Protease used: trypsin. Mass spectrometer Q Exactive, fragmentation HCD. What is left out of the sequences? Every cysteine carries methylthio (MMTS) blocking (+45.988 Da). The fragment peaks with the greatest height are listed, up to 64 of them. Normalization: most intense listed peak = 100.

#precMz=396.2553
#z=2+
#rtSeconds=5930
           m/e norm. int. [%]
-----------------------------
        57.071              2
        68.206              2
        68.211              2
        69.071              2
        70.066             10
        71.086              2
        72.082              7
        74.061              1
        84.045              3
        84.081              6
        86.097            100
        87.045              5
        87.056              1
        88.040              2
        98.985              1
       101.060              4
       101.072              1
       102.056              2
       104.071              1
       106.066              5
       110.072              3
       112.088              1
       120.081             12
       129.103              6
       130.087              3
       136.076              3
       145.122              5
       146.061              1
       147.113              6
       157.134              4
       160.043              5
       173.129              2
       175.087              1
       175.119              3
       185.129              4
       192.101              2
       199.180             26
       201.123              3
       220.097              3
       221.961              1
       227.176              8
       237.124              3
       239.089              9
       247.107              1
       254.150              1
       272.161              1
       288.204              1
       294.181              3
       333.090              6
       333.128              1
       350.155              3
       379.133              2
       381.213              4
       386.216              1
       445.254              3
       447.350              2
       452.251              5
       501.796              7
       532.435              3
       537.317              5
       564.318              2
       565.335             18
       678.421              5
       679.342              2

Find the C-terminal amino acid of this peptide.
The residue is lysine (K).

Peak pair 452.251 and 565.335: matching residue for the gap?
Observed difference: 113.084. Matching residue: leucine or isoleucine (L/I). Residue mass: 113.084.

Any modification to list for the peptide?
No, nothing to report.

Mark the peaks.
147.113 is y1, 294.181 is y2, 381.213 is y3, 452.251 is y4, 565.335 is y5, 678.421 is y6, 227.176 is b2, 129.103 is y1-H2O, 130.087 is y1-NH3, 199.180 is a2, 157.134 is int. LA-CO, 185.129 is int. LA, 254.150 is int. LAS-H2O, 272.161 is int. LAS, 84.081 is immonium K-NH3, 86.097 is immonium L/I, 120.081 is immonium F

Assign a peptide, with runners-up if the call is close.
LLLASFK
ID confidence: 99%

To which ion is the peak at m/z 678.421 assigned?
The signal at m/z 678.421 corresponds to y6, namely the last 6 residues (LLASFK), charge 1+.

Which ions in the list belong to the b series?
b2.

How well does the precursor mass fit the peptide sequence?
m/z calculated: 396.2549. Resulting error: +1.0 ppm.